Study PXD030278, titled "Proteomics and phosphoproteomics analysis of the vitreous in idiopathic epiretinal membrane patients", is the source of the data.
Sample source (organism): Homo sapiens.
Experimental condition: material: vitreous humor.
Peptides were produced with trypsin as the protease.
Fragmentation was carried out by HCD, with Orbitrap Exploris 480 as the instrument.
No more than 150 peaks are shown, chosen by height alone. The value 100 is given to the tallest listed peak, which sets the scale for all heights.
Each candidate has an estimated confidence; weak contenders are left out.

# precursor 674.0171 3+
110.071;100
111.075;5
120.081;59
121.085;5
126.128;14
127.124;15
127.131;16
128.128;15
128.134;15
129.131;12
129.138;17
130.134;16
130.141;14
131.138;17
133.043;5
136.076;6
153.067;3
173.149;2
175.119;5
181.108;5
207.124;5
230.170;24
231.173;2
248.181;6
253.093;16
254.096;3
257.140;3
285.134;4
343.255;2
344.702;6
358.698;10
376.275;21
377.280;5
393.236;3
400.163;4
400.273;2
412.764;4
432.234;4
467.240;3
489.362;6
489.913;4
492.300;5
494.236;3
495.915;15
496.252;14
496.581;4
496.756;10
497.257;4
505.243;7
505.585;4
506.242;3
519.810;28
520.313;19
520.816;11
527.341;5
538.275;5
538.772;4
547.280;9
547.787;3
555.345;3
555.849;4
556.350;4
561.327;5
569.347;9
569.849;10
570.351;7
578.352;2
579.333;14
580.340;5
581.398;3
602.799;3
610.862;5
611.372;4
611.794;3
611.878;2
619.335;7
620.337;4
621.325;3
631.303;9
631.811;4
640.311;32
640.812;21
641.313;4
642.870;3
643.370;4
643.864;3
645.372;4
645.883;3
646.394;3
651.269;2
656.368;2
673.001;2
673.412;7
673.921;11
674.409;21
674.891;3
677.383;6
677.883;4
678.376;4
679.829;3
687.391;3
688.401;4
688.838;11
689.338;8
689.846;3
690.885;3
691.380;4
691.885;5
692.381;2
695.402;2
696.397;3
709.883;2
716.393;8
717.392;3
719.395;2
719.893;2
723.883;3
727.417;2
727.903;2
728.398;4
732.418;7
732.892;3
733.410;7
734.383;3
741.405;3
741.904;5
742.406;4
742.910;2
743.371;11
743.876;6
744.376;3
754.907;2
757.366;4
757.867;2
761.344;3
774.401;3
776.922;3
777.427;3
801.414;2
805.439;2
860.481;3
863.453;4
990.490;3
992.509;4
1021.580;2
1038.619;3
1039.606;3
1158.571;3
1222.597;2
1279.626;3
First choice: (+229.16)-YVSHFETEGPHVLLY
How sure: 99%
Modifications: a TMT 6/10/11-plex tag on the N-terminus | Molecular formula: C93[13C]4H139N20[15N]O26 | Calculated monoisotopic mass: 2019.0305 Da | Mass error: -0.5 ppm | Matched intensity: 51% | Backbone bonds with an ion: 11 of 14 | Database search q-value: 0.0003 | Observed mass: 2019.029 Da | Peptide ends: one end was not made by the enzyme | Order not shown by the fragments: V12-Y15
Fragment ions:
- 110.071: imm H
- 120.081: imm F
- 640.311: b9(2+)
- 230.170: intact tag
- 640.812: b9(2+) 13C
- 131.138: reporter
- 129.138: reporter
- 127.131: reporter
- 130.134: reporter
- 127.124: reporter
- 128.128: reporter
- 128.134: reporter
- 130.141: reporter
- 579.333: b3
- 126.128: reporter
- 129.131: reporter
- 688.838: b10(2+)
- 358.698: b4(2+)
- 631.303: b9-H2O(2+)
- 547.280: b7(2+)
- 716.393: b4
- 689.338: b10(2+) 13C
- 136.076: imm Y
- 111.075: imm H 13C
- 492.300: b2
- 561.327: b3-H2O
- 538.275: b7-H2O(2+)
- 580.340: b3 13C
- 121.085: imm F 13C
- 285.134: internal HF
- 641.313: b9(2+) 13C2
- 538.772: b7-H2O(2+) 13C
- 688.401: a4
- 432.234: b5(2+)
- 992.509: b6
- 757.366: b11(2+)
- 863.453: b5
- 679.829: b10-H2O(2+)
- 547.787: b7(2+) 13C
- 717.392: b4 13C
- 1279.626: b9
- 602.799: b8-H2O(2+)
- 393.236: b1
- 257.140: internal HF-CO
- 611.794: b8(2+)
- 757.867: b11(2+) 13C
- 1222.597: b8
- 231.173: intact tag 13C